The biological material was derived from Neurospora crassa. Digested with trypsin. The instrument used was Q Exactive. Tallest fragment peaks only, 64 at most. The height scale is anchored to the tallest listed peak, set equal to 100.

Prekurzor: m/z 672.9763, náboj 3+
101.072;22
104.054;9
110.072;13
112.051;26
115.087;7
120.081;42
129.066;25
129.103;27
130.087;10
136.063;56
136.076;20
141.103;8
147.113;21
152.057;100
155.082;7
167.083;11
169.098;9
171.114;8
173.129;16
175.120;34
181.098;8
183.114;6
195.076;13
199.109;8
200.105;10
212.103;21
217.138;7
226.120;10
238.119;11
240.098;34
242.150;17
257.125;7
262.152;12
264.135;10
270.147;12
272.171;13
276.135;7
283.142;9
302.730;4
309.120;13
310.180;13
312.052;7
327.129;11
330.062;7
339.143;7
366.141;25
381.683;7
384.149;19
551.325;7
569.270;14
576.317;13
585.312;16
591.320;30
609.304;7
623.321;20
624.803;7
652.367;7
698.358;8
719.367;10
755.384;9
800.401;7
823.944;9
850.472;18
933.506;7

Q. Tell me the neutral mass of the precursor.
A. The calculation (m/z − 1.00728) × 3 returns 2015.907 Da.

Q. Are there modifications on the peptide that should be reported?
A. Yes, list cyclisation to pyroglutamate on the N-terminus and phosphorylation on T10.

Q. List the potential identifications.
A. [Gln->pyro-Glu]-QQSGFQQAQT[Phospho]PTTGALYK
Posterior probability: 98%
Other contenders: none in contention

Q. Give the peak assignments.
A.
147.113 y1
310.180 y2
551.325 y5
652.367 y6
850.472 y8
240.098 b2
327.129 b3
384.149 b4
129.103 y1-H2O
130.087 y1-NH3
933.506 y9-H3PO4
309.120 b3-H2O
366.141 b4-H2O
212.103 a2
242.150 internal GAL
101.072 immonium Q
120.081 immonium F
136.076 immonium Y

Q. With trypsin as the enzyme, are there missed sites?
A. It has none.

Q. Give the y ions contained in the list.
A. y1, y2, y5, y6 and y8.

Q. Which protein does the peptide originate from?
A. C6 transcription factor (NCU00155, Q7RXQ3), residues 882 to 899.

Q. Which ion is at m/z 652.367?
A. The ion y6 accounts for m/z 652.367: the last 6 residues (TGALYK), charge 1+.